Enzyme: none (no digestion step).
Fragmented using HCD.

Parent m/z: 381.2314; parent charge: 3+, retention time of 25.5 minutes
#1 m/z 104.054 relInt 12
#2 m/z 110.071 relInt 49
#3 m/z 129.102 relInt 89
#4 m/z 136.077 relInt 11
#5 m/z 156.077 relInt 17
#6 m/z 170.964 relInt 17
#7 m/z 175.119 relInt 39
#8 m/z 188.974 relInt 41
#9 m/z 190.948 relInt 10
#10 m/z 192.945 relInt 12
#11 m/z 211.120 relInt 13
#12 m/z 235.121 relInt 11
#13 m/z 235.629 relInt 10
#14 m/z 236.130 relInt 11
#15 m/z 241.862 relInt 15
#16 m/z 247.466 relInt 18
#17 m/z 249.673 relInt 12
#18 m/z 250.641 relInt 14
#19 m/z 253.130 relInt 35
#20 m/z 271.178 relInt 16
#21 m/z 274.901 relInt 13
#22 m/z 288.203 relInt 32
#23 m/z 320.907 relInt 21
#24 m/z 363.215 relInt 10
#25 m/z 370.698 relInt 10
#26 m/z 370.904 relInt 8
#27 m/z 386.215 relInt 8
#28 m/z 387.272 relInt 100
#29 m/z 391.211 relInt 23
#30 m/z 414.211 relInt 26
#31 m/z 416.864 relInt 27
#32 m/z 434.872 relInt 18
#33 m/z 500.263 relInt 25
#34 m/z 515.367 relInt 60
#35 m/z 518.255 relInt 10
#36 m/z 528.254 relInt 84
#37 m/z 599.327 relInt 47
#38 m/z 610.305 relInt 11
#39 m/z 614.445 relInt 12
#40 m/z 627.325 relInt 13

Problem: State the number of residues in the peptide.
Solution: 10 amino acid residues.

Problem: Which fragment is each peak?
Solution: [(175.12, "y1"), (288.20, "y2"), (387.27, "y3"), (515.37, "y4"), (414.21, "b4"), (528.25, "b5"), (627.33, "b6"), (271.18, "y2-NH3"), (249.67, "y4-NH3²⁺"), (211.12, "b2-NH3"), (386.22, "a4"), (500.26, "a5"), (599.33, "a6")]

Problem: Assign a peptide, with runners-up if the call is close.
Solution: AREGNVKVLR (confidence 0.99)

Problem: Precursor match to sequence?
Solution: The theoretical value, m/z 381.2315, yields a relative error of -0.3 ppm.

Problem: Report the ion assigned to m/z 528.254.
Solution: That peak, m/z 528.254, is b5: the first 5 residues (AREGN), charge 1+.

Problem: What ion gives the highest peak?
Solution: The signal at m/z 387.272 corresponds to y3, namely the last 3 residues (VLR), charge 1+.